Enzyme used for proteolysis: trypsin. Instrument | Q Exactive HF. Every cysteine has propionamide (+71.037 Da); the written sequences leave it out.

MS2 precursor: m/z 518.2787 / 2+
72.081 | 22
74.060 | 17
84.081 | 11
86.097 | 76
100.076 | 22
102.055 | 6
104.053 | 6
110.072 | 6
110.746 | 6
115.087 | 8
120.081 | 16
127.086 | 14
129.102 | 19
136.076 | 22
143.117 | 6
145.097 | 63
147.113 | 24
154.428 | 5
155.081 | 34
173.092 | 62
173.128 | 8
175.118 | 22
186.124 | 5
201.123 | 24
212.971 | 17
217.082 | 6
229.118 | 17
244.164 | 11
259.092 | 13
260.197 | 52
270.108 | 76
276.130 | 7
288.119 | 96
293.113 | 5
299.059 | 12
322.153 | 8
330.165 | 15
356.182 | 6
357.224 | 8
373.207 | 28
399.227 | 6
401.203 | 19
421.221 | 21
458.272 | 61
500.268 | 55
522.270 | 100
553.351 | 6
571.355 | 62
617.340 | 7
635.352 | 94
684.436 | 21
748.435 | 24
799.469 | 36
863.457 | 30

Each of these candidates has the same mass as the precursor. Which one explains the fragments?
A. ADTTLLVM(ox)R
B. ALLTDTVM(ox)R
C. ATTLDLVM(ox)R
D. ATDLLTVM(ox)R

Answer: D

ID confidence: 0.99
What each peak is:
72.081	Imm-V
74.060	Imm-T
86.097	Imm-L/I
104.053	Imm-M
145.097	a2
155.081	b2-H2O
173.092	b2
173.128	internal-TV-CO
175.118	y1
201.123	internal-TV
217.082	internal-TD
229.118	internal-DL
270.108	b3-H2O
288.119	b3
322.153	y2
330.165	internal-TDL
357.224	y3-CH4SO
373.207	a4
401.203	b4
421.221	y3
458.272	y4-CH4SO
522.270	y4
571.355	y5-CH4SO
617.340	y5-H2O
635.352	y5
684.436	y6-CH4SO
748.435	y6
799.469	y7-CH4SO
863.457	y7